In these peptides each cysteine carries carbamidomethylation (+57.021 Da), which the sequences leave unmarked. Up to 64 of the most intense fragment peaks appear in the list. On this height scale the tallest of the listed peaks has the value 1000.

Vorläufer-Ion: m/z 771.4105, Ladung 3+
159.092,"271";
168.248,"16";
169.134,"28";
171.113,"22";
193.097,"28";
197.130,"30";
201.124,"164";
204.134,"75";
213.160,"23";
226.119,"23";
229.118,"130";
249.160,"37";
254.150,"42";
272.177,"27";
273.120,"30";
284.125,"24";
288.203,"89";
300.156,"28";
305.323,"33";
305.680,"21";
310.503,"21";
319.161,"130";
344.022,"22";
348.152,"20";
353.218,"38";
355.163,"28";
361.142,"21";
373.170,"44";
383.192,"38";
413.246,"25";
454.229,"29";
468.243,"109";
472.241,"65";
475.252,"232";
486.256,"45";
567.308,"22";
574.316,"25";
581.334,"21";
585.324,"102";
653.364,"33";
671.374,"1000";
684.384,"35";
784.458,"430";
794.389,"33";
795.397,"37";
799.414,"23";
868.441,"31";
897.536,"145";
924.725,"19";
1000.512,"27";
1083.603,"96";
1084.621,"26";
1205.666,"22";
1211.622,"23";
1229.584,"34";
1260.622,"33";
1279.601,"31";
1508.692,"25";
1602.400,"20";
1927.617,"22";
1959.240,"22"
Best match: VEATAIVDSASGQWLLPVGVDGK
Match confidence: 99%
PTMs: none; Chemical formula: C103H166N26O34; Mass error: +1.6 ppm; Matched intensity: 80%; Cleavages seen: 14 of 22; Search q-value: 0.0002; Protein: ER membrane protein complex subunit 1 (BJF96_g5270, A0A2J8END7); Precursor neutral mass: 2311.210 Da; Order taken from the database: V1-E2, T4-A5, S9-Q13, G19-V20, G22-K23
Fragment annotation:
159.092,"271" [Imm-W];
168.248,"16" [?];
169.134,"28" [int PV-CO];
171.113,"22" [?];
193.097,"28" [?];
197.130,"30" [int PV];
201.124,"164" [a2];
204.134,"75" [y2];
213.160,"23" [int IV];
226.119,"23" [?];
229.118,"130" [b2];
249.160,"37" [?];
254.150,"42" [int PVG];
272.177,"27" [?];
273.120,"30" [int SGQ];
284.125,"24" [?];
288.203,"89" [?];
300.156,"28" [b3];
305.323,"33" [?];
305.680,"21" [?];
310.503,"21" [?];
319.161,"130" [y3];
344.022,"22" [?];
348.152,"20" [?];
353.218,"38" [int PVGV];
355.163,"28" [?];
361.142,"21" [?];
373.170,"44" [int EATA];
383.192,"38" [b4-H2O];
413.246,"25" [?];
454.229,"29" [b5-H2O];
468.243,"109" [int PVGVD];
472.241,"65" [b5];
475.252,"232" [y5];
486.256,"45" [?];
567.308,"22" [b6-H2O];
574.316,"25" [y6];
581.334,"21" [?];
585.324,"102" [b6];
653.364,"33" [y7-H2O];
671.374,"1000" [y7];
684.384,"35" [b7];
784.458,"430" [y8];
794.389,"33" [?];
795.397,"37" [?];
799.414,"23" [b8];
868.441,"31" [b9-H2O];
897.536,"145" [y9];
924.725,"19" [?];
1000.512,"27" [?];
1083.603,"96" [y10];
1084.621,"26" [?];
1205.666,"22" [?];
1211.622,"23" [?];
1229.584,"34" [b13];
1260.622,"33" [?];
1279.601,"31" [?];
1508.692,"25" [?];
1602.400,"20" [?];
1927.617,"22" [?];
1959.240,"22" [?]

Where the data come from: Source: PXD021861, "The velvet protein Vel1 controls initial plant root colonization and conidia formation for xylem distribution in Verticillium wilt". The specimen is from Verticillium dahliae JR2. Sample conditions: strain: JR2; material: mycelium; medium: potato dextrose medium; time: 72 h growth; extract: GFP-Trap affinity pull-down. Enzymatic digestion was performed using trypsin. Spectra from Q Exactive HF. Fragment m/z values are singly charged equivalents where a charge could be assigned, and as recorded otherwise.